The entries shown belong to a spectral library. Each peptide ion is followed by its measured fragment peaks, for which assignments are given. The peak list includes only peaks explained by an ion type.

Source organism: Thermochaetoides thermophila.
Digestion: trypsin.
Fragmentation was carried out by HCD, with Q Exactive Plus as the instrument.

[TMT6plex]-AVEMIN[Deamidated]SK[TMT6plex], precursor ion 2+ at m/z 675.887
230.1696 [53] intact tag;
273.2115 [8] a1;
301.2064 [24] b1;
372.2802 [5] a2;
376.2747 [21] y1;
400.2745 [16] b2;
463.3066 [100] y2;
501.3212 [4] a3;
529.3173 [27] b3;
578.3334 [36] y3;
632.3652 [3] a4;
660.3575 [31] b4;
666.8823 [9] prec-H2O²⁺;
691.4168 [11] y4;
745.4504 [5] a5;
773.4428 [25] b5;
822.4592 [13] y5;
888.4683 [62] b6;
951.4995 [11] y6;
975.4967 [5] b7;
1050.5693 [12] y7
Posterior probability: 0.99

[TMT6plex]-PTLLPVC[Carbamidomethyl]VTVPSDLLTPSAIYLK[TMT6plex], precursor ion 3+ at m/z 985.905
133.0425 [10] imm C(cam);
230.1695 [12] intact tag;
256.1285 [6] int PSA;
282.1075 [6] int PSD-H2O;
300.1178 [22] int PSD;
357.1573 [7] int PVC[Carbamidomethyl];
376.2744 [32] y1;
385.2067 [9] int TVPS;
413.2009 [17] int PSDL;
489.3591 [19] y2;
523.3423 [4] b3-H2O;
526.2857 [11] int PSDLL;
541.3531 [20] b3;
627.3336 [9] int PSDLLT;
652.4222 [22] y3;
654.4371 [91] b4;
751.4877 [5] b5;
765.5068 [13] y4;
822.5626 [5] a6;
836.5396 [7] y5;
850.5579 [69] b6;
923.5716 [5] y6;
1010.5859 [19] b7;
1020.6257 [100] y7;
1109.6656 [12] b8;
1121.6727 [34] y8;
1192.6926 [19] b9-H2O;
1210.6989 [24] b9;
1234.7550 [12] y9;
1281.7758 [5] a10;
1291.7598 [18] b10-H2O;
1309.7720 [30] b10;
1347.8419 [5] y10;
1646.9503 [25] y13
Posterior probability: 0.99

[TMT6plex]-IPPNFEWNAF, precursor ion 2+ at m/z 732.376
120.0805 [47] imm F;
158.0919 [10] int NA-CO;
159.0912 [78] imm W;
166.0859 [7] y1;
186.0868 [12] int NA;
230.1695 [46] intact tag;
237.1228 [6] y2;
277.1171 [6] int FE;
301.1285 [13] int WN;
309.1546 [10] int PPN;
315.2583 [20] a1;
343.2530 [58] b1;
372.1655 [6] int WNA;
440.3060 [8] b2;
456.2219 [9] int PPNF;
585.2657 [40] int PPNFE;
651.4015 [75] b4;
770.4750 [10] a5;
798.4694 [23] b5;
899.5183 [14] a6;
927.5117 [100] b6;
1085.5906 [7] a7;
1113.5939 [5] b7
Posterior probability: 0.99

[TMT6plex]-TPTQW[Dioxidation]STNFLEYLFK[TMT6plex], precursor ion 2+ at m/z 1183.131
136.0750 [8] imm Y;
230.1696 [100] intact tag;
303.2216 [37] a1;
331.2167 [95] b1;
376.2744 [49] y1;
523.3425 [53] y2;
529.3174 [8] b3;
545.2349 [8] int PTQW[Dioxidation];
629.3804 [7] a4;
636.4274 [31] y3;
657.3777 [11] b4;
799.4907 [43] y4;
847.4527 [9] a5;
875.4406 [10] b5;
928.5312 [30] y5;
962.4659 [9] b6;
1018.0145 [18] y14²⁺;
1041.6149 [28] y6;
1174.1202 [19] prec-H2O²⁺;
1174.6202 [36] prec-NH3²⁺;
1177.5621 [20] b8;
1188.6810 [17] y7;
1302.7236 [10] y8;
1303.7268 [12] y8 iso1;
1324.6331 [16] b9;
1403.7854 [8] y9;
1437.7235 [9] b10;
1490.8108 [7] y10;
1491.8033 [9] y10 iso1;
1566.7511 [14] b11;
1567.7565 [15] b11 iso1
Posterior probability: 0.90

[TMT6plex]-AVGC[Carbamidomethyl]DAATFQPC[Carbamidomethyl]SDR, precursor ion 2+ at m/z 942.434
120.0800 [11] imm F;
175.1183 [70] y1;
230.0948 [10] int PC[Carbamidomethyl]-CO;
230.1691 [78] intact tag;
258.0891 [16] int PC[Carbamidomethyl];
273.2115 [36] a1;
301.2063 [96] b1;
372.2789 [23] a2;
400.2741 [46] b2;
617.2346 [30] y5-NH3;
634.2614 [45] y5;
732.3525 [100] b5;
762.3228 [12] y6;
803.3897 [22] b6;
874.4276 [27] b7;
909.3842 [10] y7;
933.4269 [28] prec-H2O²⁺;
933.9226 [43] prec-NH3²⁺;
957.4653 [10] b8-H2O;
975.4741 [37] b8;
1010.4306 [12] y8;
1081.4657 [17] y9;
1122.5432 [19] b9;
1152.5045 [87] y10;
1222.6029 [13] a10;
1250.6073 [53] b10;
1267.5367 [18] y11;
1484.5863 [31] y13;
1485.5985 [37] y13 iso1;
1583.6527 [23] y14;
1584.6466 [27] y14 iso1
Posterior probability: 0.99